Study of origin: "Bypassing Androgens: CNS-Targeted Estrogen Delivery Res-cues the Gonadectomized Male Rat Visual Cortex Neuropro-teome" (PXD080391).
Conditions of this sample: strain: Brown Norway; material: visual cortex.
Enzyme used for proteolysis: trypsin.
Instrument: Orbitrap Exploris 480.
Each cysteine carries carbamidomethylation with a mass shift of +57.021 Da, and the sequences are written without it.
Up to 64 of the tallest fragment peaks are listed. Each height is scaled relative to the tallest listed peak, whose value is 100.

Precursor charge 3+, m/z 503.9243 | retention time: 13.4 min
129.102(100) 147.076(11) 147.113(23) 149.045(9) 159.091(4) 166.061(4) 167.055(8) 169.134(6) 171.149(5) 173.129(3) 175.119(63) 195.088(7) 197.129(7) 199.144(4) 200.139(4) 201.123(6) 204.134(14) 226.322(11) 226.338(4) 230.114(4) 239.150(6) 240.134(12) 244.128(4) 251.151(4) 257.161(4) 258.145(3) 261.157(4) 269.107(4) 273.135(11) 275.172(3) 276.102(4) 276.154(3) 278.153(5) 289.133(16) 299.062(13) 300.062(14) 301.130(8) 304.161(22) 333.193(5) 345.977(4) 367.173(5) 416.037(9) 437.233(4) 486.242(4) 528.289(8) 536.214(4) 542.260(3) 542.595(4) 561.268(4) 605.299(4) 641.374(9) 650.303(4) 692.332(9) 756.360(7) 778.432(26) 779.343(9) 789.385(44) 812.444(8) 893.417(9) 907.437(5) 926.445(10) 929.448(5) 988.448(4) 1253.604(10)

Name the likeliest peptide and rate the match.
1. KQPVMHPSQTNSR: near certain

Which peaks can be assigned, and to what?
- 175.119: y1+
- 239.150: b2-H2O+
- 240.134: b2-NH3+
- 257.161: b2+
- 605.299: y5+
- 692.332: y6+
- 789.385: y7+
- 926.445: y8+
- 1253.604: y11+

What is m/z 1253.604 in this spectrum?
Peak at m/z 1253.604, assigned y11+: the last 11 residues (PVMHPSQTNSR), charge 1+.

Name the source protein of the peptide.
Pancreatic progenitor cell differentiation and proliferation factor (Ppdpf, Q5PR01), residues 100 to 112; the same sequence is also encoded elsewhere (other genes: 1).